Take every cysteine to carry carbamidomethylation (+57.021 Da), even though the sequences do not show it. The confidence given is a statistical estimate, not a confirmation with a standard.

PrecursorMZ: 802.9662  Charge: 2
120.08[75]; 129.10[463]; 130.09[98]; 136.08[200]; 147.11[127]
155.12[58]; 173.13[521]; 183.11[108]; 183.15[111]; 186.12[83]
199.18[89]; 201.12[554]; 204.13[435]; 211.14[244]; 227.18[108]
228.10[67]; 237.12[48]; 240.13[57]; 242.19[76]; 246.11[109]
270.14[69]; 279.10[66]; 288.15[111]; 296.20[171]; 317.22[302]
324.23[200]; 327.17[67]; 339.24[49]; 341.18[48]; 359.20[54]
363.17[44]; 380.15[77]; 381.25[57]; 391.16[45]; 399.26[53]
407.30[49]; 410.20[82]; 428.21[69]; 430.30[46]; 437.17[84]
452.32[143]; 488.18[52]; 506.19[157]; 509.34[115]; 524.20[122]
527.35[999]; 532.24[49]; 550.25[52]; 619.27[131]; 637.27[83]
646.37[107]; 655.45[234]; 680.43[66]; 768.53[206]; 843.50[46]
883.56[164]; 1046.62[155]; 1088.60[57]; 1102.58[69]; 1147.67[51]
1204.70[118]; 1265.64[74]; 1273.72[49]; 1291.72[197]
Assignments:
147.11 → y1
204.13 → y2
317.22 → y3
430.30 → y4
527.35 → y5
655.45 → y6
768.53 → y7
883.56 → y8
1046.62 → y9
1147.67 → y10
1204.70 → y11
1291.72 → y12
646.37 → y12++
201.12 → b2
129.10 → y1-H2O
130.09 → y1-NH3
186.12 → y2-H2O
1273.72 → y12-H2O
183.11 → b2-H2O
296.20 → b3-H2O
173.13 → a2
183.15 → internal-PL-CO
199.18 → internal-LL-CO
211.14 → internal-PL
227.18 → internal-LL
228.10 → internal-SGT-H2O
242.19 → internal-LK
246.11 → internal-SGT
270.14 → internal-SIS-H2O
279.10 → internal-YD
288.15 → internal-SIS
324.23 → internal-PLL
339.24 → internal-LKP
380.15 → internal-TYD
381.25 → internal-PLLG
437.17 → internal-GTYD
452.32 → internal-LKPL
136.08 → Y immonium
Best match: LSISGTYDLKPLLGK
Conf.: near certain, 99%
PTMs: none | Formula: C74H125N17O22 | Precursor mass error: -0.4 ppm | Backbone bonds with an ion: 13 of 14 | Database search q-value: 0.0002 | Order not shown by the fragments: L1-S2

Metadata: The proteins underwent trypsin digestion. Measurements were performed with Q Exactive as the instrument.